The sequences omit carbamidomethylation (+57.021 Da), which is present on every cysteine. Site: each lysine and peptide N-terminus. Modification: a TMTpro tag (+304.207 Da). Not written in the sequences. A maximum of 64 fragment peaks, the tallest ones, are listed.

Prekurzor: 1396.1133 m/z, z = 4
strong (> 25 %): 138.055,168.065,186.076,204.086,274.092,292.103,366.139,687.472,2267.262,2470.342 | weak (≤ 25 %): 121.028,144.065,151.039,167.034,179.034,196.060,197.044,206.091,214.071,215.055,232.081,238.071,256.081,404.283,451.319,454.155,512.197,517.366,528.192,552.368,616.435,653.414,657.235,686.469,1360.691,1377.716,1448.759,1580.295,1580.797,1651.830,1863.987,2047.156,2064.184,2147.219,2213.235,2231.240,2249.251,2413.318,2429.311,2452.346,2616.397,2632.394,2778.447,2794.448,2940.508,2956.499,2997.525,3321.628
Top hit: VLVAPPSEEANTTK plus an N-glycan near 3517 Da; its composition is open
Match probability: 0.90
Precursor neutral mass: 5580.424 Da
Peak assignments: 138.055 -> HexNAc fragment oxonium, 144.065 -> HexNAc fragment oxonium, 168.065 -> HexNAc-2H2O oxonium, 186.076 -> HexNAc-H2O oxonium, 204.086 -> HexNAc oxonium, 274.092 -> NeuAc-H2O oxonium, 292.103 -> NeuAc oxonium, 366.139 -> HexHexNAc oxonium, 404.283 -> b1, 451.319 -> y1, 517.366 -> b2, 528.192 -> Hex2HexNAc oxonium, 552.368 -> y2, 616.435 -> b3, 653.414 -> y3, 657.235 -> HexHexNAcNeuAc oxonium, 687.472 -> b4, 1360.691 -> y10-NH3, 1377.716 -> y10, 1448.759 -> y11, 2064.184 -> Y0, 2267.262 -> Y1, 2470.342 -> Y2, 2632.394 -> Y3, 2794.448 -> Y4, 2956.499 -> Y5

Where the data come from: The sample is from Rattus norvegicus. Conditions of this sample: material: hippocampus; time: young adult (8 weeks old at start); tmt mix: ethanol gavage and water gavage rats; fraction: 20. The protease here was trypsin. MS instrument: Q Exactive HF.